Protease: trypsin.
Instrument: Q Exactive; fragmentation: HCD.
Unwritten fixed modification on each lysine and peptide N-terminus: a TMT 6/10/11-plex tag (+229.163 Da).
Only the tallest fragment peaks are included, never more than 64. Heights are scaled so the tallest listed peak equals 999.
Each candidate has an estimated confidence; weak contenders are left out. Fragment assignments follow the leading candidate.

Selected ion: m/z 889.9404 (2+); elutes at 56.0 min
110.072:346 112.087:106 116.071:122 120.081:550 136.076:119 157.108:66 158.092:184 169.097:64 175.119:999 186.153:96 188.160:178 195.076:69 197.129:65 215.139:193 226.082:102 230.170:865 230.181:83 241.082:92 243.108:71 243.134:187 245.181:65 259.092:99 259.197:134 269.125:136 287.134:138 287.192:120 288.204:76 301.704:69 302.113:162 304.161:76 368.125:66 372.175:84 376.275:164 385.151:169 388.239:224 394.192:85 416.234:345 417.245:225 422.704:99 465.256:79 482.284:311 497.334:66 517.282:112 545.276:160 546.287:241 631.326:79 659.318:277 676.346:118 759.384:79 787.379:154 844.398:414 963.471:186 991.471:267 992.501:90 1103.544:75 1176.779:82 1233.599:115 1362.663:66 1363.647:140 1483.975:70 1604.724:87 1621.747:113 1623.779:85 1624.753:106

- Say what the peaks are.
  immonium R-NH3 (112.09), immonium F (120.08), y1-H2O (157.11), y1-NH3 (158.09), y1 (175.12), internal LE-CO (215.14), whole tag (230.17), internal EE-H2O (241.08), internal NQ (243.11), internal LE (243.13), internal EE (259.09), a1 (259.20), y2-NH3 (287.13), b1 (287.19), y2 (304.16), internal LEE (372.18), a2 (388.24), b2 (416.23), y3 (417.25), a3 (517.28), b3 (545.28), y4 (546.29), a4 (631.33), b4 (659.32), a5 (759.38), b5 (787.38), b6 (844.40), a7 (963.47), b7 (991.47), y8 (992.50), y9-NH3 (1103.54), b9 (1233.60), y11 (1363.65)

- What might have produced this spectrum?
  GEENQGFLEELER
Certainty: near certain

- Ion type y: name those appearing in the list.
  y1, y2, y3, y4, y8 and y11.

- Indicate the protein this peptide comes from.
  Glucose-induced degradation complex subunit (KIW84_015492, A0A9D5BQH2, Pisum sativum), residues 147 to 159.

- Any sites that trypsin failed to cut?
  None present.